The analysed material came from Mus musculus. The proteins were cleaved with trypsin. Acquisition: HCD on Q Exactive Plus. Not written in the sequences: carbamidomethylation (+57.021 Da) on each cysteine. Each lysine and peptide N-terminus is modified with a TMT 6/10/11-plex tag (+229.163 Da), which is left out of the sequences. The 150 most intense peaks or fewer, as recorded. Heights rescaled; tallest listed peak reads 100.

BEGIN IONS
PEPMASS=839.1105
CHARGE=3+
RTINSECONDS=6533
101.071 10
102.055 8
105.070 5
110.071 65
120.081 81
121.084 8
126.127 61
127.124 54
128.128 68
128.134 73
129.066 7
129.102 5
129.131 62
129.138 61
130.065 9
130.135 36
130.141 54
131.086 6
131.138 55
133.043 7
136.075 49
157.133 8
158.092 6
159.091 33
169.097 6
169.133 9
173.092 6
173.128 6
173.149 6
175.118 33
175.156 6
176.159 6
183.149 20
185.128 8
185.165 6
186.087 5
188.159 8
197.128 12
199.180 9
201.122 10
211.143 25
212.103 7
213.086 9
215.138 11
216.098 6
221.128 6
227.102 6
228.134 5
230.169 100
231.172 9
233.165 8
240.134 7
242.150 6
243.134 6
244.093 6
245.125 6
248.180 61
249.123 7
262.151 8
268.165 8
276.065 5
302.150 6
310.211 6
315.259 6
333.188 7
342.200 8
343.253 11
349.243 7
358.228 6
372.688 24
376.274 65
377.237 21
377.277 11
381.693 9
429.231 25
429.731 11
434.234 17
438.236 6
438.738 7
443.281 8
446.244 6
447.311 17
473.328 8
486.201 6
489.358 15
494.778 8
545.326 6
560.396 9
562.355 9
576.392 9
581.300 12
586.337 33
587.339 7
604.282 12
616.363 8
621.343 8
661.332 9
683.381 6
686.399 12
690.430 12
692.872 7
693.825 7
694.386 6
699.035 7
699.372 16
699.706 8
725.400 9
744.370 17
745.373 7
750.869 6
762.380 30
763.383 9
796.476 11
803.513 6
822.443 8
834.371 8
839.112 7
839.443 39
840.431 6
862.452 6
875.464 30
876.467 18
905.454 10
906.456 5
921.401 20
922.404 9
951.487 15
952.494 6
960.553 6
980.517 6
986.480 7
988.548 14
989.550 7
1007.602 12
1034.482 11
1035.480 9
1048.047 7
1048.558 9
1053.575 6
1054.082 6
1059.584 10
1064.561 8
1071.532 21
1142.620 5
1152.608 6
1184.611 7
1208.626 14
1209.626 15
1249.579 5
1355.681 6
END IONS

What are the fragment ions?
101.071 -> immonium Q, 102.055 -> immonium E, 120.081 -> immonium F, 121.084 -> immonium F isotope, 126.127 -> reporter, 127.124 -> reporter, 128.128 -> reporter, 128.134 -> reporter, 129.131 -> reporter, 129.138 -> reporter, 130.135 -> reporter, 130.141 -> reporter, 131.138 -> reporter, 158.092 -> y_1-NH3, 175.118 -> y_1, 230.169 -> whole tag, 231.172 -> whole tag isotope, 245.125 -> y_2-NH3, 262.151 -> y_2, 333.188 -> y_3, 434.234 -> y_4, 446.244 -> b_2, 581.300 -> y_5, 661.332 -> b_4, 694.386 -> y_6, 744.370 -> b_5-H2O, 745.373 -> b_5-H2O isotope, 762.380 -> b_5, 763.383 -> b_5 isotope, 822.443 -> y_7, 839.112 -> p^3+, 875.464 -> b_6, 876.467 -> b_6 isotope, 951.487 -> y_8, 952.494 -> y_8 isotope, 960.553 -> a_7, 988.548 -> b_7, 989.550 -> b_7 isotope, 1059.584 -> b_8, 1064.561 -> y_9, 1142.620 -> b_9-H2O, 1208.626 -> y_11, 1209.626 -> y_11 isotope, 1355.681 -> y_12

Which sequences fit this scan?
1. TDSQTLLATFGSLEQLFTASR, probability 0.99

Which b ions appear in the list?
b2, b4, b5, b6, b7 and b8.